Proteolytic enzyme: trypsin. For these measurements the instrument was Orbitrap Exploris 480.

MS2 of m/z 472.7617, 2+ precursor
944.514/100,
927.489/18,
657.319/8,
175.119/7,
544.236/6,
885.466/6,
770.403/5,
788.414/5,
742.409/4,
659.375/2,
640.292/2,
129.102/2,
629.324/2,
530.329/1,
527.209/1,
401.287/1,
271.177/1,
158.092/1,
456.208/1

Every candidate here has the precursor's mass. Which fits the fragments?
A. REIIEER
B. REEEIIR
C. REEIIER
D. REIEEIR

Answer: B
Per candidate, the matched b and y ions number 4 for A, 8 for B, 5 for C and 5 for D.

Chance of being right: 0.99
Ion assignments: 158.092 = y1-NH3 | 175.119 = y1 | 271.177 = y2-NH3 | 401.287 = y3 | 527.209 = b4-NH3 | 530.329 = y4 | 544.236 = b4 | 629.324 = a5 | 640.292 = b5-NH3 | 657.319 = b5 | 659.375 = y5 | 742.409 = a6 | 770.403 = b6 | 788.414 = y6 | 944.514 = p